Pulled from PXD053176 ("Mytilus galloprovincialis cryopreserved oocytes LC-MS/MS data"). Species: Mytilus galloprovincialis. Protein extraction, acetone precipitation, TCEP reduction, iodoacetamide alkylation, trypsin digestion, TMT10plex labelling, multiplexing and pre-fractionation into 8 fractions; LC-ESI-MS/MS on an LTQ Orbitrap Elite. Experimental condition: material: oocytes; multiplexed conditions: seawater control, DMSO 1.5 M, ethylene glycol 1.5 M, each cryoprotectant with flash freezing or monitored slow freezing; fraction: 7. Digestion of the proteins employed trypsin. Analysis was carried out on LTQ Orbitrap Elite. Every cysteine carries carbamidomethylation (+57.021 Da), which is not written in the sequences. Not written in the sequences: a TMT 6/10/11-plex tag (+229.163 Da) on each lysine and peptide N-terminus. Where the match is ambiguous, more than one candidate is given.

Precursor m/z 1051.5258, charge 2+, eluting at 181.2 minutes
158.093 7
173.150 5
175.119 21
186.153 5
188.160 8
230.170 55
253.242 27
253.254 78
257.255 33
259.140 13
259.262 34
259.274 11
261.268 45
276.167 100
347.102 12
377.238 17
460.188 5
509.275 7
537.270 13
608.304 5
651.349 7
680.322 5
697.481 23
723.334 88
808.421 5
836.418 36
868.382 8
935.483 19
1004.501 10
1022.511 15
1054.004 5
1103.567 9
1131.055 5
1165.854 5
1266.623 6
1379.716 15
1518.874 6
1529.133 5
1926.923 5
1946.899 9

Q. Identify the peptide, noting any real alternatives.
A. FCADIVSVLGMTTSDTR, probability 0.99

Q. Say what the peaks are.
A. 158.093 [y1-NH3], 175.119 [y1], 230.170 [cleaved tag], 259.140 [y2-NH3], 276.167 [y2], 347.102 [internal CAD], 377.238 [b1], 460.188 [internal CADI], 509.275 [a2], 537.270 [b2], 608.304 [b3], 680.322 [y6], 723.334 [b4], 808.421 [a5], 836.418 [b5], 868.382 [y8], 935.483 [b6], 1004.501 [b7-H2O], 1022.511 [b7], 1103.567 [b8-H2O], 1266.623 [y12], 1379.716 [y13]

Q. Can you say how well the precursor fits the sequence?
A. The computed m/z is 1051.5266; the error is therefore -0.8 ppm.

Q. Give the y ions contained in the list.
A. y1, y2, y6, y8, y12 and y13.

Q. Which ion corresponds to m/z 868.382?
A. The ion observed at m/z 868.382 is y8. It represents the last 8 residues (GMTTSDTR), charge 1+.

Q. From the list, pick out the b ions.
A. b1, b2, b3, b4, b5, b6 and b7.